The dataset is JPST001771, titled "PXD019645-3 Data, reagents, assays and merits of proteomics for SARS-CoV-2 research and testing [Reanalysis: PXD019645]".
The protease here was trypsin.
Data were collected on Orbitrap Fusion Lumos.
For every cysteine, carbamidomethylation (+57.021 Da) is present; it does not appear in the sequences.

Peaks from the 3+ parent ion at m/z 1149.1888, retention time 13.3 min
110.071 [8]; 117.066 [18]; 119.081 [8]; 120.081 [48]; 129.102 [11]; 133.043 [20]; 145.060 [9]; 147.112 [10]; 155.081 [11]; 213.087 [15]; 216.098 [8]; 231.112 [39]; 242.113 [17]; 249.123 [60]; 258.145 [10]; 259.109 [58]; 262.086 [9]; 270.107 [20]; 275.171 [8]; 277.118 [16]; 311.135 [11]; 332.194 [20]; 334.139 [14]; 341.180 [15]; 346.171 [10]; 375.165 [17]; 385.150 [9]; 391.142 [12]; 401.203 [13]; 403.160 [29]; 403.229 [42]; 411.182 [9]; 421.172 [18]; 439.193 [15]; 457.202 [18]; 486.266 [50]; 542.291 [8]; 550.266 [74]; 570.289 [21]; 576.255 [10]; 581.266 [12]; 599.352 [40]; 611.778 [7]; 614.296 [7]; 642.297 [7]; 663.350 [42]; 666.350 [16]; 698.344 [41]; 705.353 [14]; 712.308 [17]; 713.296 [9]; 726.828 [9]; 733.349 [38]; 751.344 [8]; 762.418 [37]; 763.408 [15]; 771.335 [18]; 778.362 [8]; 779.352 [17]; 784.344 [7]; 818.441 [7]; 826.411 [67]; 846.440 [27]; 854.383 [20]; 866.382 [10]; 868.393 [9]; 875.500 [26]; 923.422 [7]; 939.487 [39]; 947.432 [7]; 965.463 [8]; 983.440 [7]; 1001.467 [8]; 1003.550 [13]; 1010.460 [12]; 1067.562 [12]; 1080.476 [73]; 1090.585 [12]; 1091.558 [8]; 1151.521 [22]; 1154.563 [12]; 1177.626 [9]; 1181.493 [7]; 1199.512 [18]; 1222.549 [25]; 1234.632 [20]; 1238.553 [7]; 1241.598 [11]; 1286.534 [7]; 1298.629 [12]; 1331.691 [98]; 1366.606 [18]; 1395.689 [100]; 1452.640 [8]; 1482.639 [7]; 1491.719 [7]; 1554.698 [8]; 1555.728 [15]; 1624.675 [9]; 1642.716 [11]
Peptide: EFGSPDGVCLHSVDAAFTCPGSSQLYIM(ox)AGQK
Probability: 0.99
Other contenders: none
Elemental formula: C148H225N39O50S3 | Calculated mass: 3444.5425 Da | Cleavages seen: 19 of 31 | Measured neutral mass: 3444.545 Da | Residues the ladder does not order: E1-F2, P5-H11, V13-A16, F17-T18
Annotation: 147.112 y1, 275.171 y2, 332.194 y3, 403.229 y4, 550.266 y5, 663.350 y6, 826.411 y7, 939.487 y8, 1067.562 y9, 1241.598 y11, 1298.629 y12, 1395.689 y13, 698.344 y13(2+), 1555.728 y14, 778.362 y14(2+), 277.118 b2, 334.139 b3, 421.172 b4, 1199.512 b11, 1286.534 b12, 1642.716 b16, 129.102 y1-H2O, 258.145 y2-NH3, 486.266 y5-CH4SO, 599.352 y6-CH4SO, 762.418 y7-CH4SO, 875.500 y8-CH4SO, 1003.550 y9-CH4SO, 1090.585 y10-CH4SO, 1177.626 y11-CH4SO, 1331.691 y13-CH4SO, 666.350 y13-CH4SO(2+), 1491.719 y14-CH4SO, 259.109 b2-H2O, 403.160 b4-H2O, 771.335 b8-H2O, 1181.493 b11-H2O, 1482.639 b14-H2O, 249.123 a2, 117.066 internal-GS-CO, 145.060 internal-GS, 155.081 internal-PG, 213.087 internal-PD, 216.098 internal-SQ, 242.113 internal-GSP, 262.086 internal-TC, 270.107 internal-PDG, 411.182 internal-CLH, 439.193 internal-HSVD, 457.202 internal-PGSSQ, 570.289 internal-PGSSQL, 110.071 imm H, 120.081 imm F, 133.043 imm C(cam)